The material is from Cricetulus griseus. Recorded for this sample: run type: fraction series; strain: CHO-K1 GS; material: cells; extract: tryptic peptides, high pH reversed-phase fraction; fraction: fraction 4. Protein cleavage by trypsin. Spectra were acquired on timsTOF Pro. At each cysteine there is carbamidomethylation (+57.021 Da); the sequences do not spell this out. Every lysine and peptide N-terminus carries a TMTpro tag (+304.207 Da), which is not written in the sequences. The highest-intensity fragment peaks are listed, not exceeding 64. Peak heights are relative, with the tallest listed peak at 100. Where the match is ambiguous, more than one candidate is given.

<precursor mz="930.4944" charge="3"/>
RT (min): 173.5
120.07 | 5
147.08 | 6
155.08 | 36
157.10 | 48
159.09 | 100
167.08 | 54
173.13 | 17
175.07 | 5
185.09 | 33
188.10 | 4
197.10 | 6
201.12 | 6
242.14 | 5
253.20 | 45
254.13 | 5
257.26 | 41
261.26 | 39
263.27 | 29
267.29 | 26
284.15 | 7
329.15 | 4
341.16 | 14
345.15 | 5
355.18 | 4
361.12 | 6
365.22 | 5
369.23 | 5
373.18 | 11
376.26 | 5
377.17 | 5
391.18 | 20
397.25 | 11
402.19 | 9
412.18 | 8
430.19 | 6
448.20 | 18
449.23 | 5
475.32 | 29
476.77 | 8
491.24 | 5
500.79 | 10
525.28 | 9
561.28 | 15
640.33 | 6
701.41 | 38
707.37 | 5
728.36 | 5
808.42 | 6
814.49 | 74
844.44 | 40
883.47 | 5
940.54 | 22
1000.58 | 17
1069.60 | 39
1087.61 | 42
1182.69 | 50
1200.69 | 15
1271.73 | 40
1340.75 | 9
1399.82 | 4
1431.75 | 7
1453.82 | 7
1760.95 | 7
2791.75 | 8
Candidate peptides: {"AVPEIWSLACLQSSVPSVLGPSST": "99%"}
Monoisotopic mass: 2788.4642 Da; Precursor mass error: -1.0 ppm; Source protein: Elongator complex protein 1 (Elp1, G3H9F5); Organism: Cricetulus griseus; Observed mass: 2788.461 Da; Specificity: one end was not made by the enzyme; Order not fixed by the main ion series: P3-E4, L11-V15, P16-V18, P21-T24
Fragment ions: internal SS-CO (147.08), imm(W) (159.09), internal SS (175.07), internal GPSS (329.15), b(1) (376.26), y(4) (391.18), internal PSVL (397.25), y(5)-H2O (430.19), y(5) (448.20), b(2) (475.32), y(6) (561.28), b(4) (701.41), b(5) (814.49), y(9) (844.44), b(6) (1000.58), b(7)-H2O (1069.60), b(7) (1087.61), b(8)-H2O (1182.69), b(8) (1200.69), b(9) (1271.73), b(10) (1431.75)